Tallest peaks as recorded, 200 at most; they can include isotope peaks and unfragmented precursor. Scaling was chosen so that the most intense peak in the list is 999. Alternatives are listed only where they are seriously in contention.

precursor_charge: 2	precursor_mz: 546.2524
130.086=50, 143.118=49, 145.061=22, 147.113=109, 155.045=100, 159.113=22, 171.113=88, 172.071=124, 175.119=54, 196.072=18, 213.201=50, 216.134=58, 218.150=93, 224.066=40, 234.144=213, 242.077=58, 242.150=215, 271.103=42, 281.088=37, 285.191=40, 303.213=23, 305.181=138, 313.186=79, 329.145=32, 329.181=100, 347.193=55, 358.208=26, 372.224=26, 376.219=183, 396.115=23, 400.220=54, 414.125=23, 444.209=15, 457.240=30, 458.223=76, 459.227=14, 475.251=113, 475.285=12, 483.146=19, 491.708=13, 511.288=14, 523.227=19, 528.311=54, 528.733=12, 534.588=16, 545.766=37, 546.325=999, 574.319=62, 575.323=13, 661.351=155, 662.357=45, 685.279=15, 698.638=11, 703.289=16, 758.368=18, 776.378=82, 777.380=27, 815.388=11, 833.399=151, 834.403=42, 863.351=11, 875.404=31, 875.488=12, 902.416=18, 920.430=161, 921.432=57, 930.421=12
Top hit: GNSGDSVQEAK
Conf.: secure
Competing matches: none
Mods: none; Molecular formula: C42H70N14O20; Mass error: +1.1 ppm; Backbone bonds with an ion: 9 of 10; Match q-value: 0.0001; Protein: Msx2-interacting protein (Spen, Q62504); Residues: 2308-2318; Observed mass: 1090.490 Da
Fragment annotation: 130.086 y1-NH3+, 145.061 int. SG, 147.113 y1+, 155.045 b2-NH3+, 172.071 b2+, 218.150 y2+, 242.077 b3-NH3+, 329.145 int. QEA, 329.181 y3-H2O+, 347.193 y3+, 414.125 b5-NH3+, 444.209 int. SVQE, 457.240 y4-H2O+, 458.223 y4-NH3+, 459.227 y4-NH3+ isotope, 475.251 y4+, 574.319 y5+, 575.323 y5+ isotope, 661.351 y6+, 662.357 y6+ isotope, 758.368 y7-H2O+, 776.378 y7+, 777.380 y7+ isotope, 815.388 y8-H2O+, 833.399 y8+, 834.403 y8+ isotope, 902.416 y9-H2O+, 920.430 y9+, 921.432 y9+ isotope

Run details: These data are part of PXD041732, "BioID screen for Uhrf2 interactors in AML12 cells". Biological source: Mus musculus. Conditions of this sample: strain: AML12; material: hepatocyte cell line cells; genotype: doxycycline-inducible Uhrf2-BioID; treatment: doxycycline + MG-132; dose: doxycycline 10 ug/ml, MG-132 5 uM; medium: DMEM, 10% FBS, 1% penicillin/streptomycin, 50 uM biotin; extract: streptavidin pull-down of biotinylated proteins. The protease used was trypsin. MS used: Q Exactive HF.